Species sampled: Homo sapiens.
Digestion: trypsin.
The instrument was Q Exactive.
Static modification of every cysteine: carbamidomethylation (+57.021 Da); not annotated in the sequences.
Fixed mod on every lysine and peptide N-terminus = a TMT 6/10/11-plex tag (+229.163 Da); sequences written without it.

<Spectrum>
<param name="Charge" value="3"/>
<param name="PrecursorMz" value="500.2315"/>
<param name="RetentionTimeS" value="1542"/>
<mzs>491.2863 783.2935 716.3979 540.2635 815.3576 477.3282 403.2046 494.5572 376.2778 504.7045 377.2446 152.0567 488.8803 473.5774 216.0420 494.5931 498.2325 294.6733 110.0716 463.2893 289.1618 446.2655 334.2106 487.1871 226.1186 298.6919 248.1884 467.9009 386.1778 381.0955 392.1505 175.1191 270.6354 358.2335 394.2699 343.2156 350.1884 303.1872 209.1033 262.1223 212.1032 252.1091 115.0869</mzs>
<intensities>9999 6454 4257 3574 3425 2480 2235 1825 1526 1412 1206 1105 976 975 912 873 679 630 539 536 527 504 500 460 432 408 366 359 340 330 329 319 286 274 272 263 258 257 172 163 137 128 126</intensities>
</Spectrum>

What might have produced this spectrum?
FNPQY(ph)HNNR (prob. 0.99)

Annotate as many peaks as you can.
imm. H	110.0716
y(1)	175.1191
internal NP	212.1032
imm. Y(ph)	216.0420
internal PQ	226.1186
internal HN	252.1091
y(4)-NH3(2+)	262.1223
y(4)(2+)	270.6354
y(2)	289.1618
internal Y(ph)H	381.0955
y(3)-NH3	386.1778
y(5)(2+)	392.1505
y(3)	403.2046
a(2)	463.2893
b(2)	491.2863
prec-NH3(3+)	494.5572
y(7)(2+)	504.7045
y(4)	540.2635
b(4)	716.3979
y(5)	783.2935

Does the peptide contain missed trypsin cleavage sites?
Missed cleavages: none.

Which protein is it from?
SPATS2-like protein (SPATS2L, Q9NUQ6), residues 437 to 445.

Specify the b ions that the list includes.
b2 and b4.